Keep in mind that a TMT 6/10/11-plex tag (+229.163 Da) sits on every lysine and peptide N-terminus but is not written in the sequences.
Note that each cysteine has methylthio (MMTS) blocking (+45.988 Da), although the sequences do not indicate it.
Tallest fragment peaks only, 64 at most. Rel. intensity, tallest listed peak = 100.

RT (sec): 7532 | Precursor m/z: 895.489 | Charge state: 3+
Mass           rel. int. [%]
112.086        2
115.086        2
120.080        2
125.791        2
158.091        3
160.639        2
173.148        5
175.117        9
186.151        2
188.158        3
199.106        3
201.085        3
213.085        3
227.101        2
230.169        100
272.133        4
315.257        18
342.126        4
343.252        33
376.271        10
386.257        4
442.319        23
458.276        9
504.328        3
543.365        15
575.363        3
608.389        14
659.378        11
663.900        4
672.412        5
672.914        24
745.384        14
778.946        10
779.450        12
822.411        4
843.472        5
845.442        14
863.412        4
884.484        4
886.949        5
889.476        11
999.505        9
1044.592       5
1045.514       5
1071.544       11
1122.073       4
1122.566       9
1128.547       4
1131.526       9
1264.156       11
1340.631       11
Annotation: 376.271: y1 +K, 504.328: y2 +Q, 575.363: y3 +A, 608.389: y7^2, 672.914: y8^2 +E, 778.946: y10^2 +PD, 843.472: y11^2 +E, 1071.544: y15^2, 1122.073: y16^2 +T, 343.252: b1 +L, 442.319: b2 +V, 543.365: b3 +T, 884.484: b6 +PED, 999.505: b7 +D, 1128.547: b8 +E, 1340.631: b10 +PD, 663.900: y8-H2O^2, 315.257: a1, 889.476: p-H2O^3, 199.106: int TP, 213.085: int PD, 227.101: int PE, 342.126: int PED, 230.169: cleaved tag, 779.450: y10^2+i, 1122.566: y16^2+i
Likeliest peptide: LVTPEDDEPDEPKSVAQK (99%)
PTMs: only the fixed ones; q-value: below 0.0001; Observed mass: 2683.445 Da

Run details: Species in the dataset: Mus musculus and Rattus norvegicus. Protease used: trypsin. Spectrometer: Q Exactive HF.